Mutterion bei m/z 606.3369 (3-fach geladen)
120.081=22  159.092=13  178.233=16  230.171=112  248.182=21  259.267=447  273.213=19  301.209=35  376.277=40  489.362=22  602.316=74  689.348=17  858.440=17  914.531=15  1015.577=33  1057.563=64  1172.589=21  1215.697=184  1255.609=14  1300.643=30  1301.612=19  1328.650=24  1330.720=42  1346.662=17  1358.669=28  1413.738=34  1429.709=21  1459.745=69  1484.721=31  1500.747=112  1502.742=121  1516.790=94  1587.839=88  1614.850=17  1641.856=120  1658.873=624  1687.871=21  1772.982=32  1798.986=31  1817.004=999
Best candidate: no confident match
Neutral mass: 1815.989 Da

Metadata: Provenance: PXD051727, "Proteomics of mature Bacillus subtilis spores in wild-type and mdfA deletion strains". The biological material was derived from Bacillus subtilis PY79. Experimental condition: strain: PY79; material: mature spores; extract: high pH reversed-phase peptide fraction; fraction: 7. Protein cleavage by trypsin. Source instrument: Orbitrap Fusion.